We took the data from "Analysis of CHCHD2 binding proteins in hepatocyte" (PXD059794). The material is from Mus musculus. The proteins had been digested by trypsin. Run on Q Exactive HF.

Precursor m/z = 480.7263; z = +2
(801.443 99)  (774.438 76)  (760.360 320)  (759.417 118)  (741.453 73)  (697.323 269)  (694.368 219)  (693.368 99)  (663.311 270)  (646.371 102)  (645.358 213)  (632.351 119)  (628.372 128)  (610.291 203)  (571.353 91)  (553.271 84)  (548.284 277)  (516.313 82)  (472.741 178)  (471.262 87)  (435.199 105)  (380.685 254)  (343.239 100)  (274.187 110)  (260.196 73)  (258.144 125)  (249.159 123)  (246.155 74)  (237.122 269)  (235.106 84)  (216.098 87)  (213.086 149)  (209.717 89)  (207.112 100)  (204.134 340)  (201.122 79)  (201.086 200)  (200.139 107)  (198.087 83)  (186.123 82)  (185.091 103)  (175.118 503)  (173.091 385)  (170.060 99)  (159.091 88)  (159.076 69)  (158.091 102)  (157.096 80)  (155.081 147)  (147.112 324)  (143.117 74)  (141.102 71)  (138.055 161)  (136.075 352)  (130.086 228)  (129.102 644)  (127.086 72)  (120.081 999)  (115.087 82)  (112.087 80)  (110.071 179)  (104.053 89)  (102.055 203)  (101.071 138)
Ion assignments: y1 at 175.12; y3 at 435.20; y4 at 548.28; y5 at 663.31; y6 at 760.36; y6++ at 380.69; b2 at 201.09; y1-NH3 at 158.09; a2 at 173.09; E immonium at 102.06; M immonium at 104.05; R-NH3 immonium at 112.09
Call: AEPDIMER
Posterior probability: 0.99
Other contenders: none found
Mods: none
Calculated mass: 959.4382 Da
Error: -0.2 ppm
Bond coverage: 5 of 7
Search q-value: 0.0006
From protein: Peroxisomal sarcosine oxidase (Pipox, Q9D826)
Residues: 311-318
Taxon: Mus musculus
Measured neutral mass: 959.438 Da